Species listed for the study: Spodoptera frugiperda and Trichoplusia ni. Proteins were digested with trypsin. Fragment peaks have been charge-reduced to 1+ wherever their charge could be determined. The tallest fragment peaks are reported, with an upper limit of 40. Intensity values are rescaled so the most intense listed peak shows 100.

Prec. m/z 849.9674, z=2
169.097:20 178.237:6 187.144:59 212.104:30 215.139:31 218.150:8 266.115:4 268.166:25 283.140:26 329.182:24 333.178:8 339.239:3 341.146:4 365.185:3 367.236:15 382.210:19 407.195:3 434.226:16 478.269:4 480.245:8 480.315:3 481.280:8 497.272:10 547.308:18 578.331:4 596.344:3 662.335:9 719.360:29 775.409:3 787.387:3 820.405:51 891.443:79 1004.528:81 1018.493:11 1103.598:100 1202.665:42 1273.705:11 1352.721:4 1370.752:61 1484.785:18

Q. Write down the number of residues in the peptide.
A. Residue count: 17.

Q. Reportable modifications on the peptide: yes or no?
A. No, there is none to report.

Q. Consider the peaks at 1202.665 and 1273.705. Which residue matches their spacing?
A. The gap is 71.040, which matches alanine (A), residue mass 71.037.

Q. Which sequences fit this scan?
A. TINPAVVLATGDLTDAK
Probability correct: 99%

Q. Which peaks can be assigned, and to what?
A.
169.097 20 int. PA
178.237 6 ?
187.144 59 a2
212.104 30 int. NP
215.139 31 b2
218.150 8 y2
266.115 4 ?
268.166 25 int. PAV
283.140 26 int. NPA
329.182 24 b3
333.178 8 y3
339.239 3 ?
341.146 4 ?
365.185 3 ?
367.236 15 int. PAVV
382.210 19 int. NPAV
407.195 3 ?
434.226 16 y4
478.269 4 ?
480.245 8 b5-NH3
480.315 3 int. PAVVL
481.280 8 ?
497.272 10 b5
547.308 18 y5
578.331 4 b6-H2O
596.344 3 b6
662.335 9 y6
719.360 29 y7
775.409 3 ?
787.387 3 ?
820.405 51 y8
891.443 79 y9
1004.528 81 y10
1018.493 11 ?
1103.598 100 y11
1202.665 42 y12
1273.705 11 y13
1352.721 4 ?
1370.752 61 y14
1484.785 18 y15